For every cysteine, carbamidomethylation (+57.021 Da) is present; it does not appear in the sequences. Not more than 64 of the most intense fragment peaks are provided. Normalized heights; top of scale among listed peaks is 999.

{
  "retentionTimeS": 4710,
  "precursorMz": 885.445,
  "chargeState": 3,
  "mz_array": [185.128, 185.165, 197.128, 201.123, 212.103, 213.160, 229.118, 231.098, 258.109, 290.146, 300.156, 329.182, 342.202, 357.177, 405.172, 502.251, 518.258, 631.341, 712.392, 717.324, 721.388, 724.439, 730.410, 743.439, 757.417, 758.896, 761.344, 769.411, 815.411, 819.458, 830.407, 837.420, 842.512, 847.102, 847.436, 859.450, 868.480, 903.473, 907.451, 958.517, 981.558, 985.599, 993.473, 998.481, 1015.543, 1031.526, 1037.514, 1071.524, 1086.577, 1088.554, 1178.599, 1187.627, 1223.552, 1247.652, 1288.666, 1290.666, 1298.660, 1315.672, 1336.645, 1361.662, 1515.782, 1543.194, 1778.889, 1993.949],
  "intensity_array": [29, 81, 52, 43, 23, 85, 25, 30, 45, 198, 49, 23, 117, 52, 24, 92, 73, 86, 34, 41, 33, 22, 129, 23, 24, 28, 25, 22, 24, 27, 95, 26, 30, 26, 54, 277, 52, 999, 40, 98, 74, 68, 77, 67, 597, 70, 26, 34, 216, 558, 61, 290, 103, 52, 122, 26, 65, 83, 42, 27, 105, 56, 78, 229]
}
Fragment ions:
502.251: y4
815.411: y7
819.458: b7
1031.526: y18^2
1361.662: y12
Peptide call: MHNIPLIM[Oxidation]VDIPFSNTVDVPEEK, good
Molecular formula: C118H188N28O37S2 | Theoretical neutral mass: 2653.3132 Da | Explained intensity: 4% | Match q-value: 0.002 | Neutral mass: 2653.313 Da

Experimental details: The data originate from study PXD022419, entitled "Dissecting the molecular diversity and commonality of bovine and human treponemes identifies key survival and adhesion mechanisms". Peptides were produced with trypsin as the protease. Measurements were performed with Q Exactive as the instrument.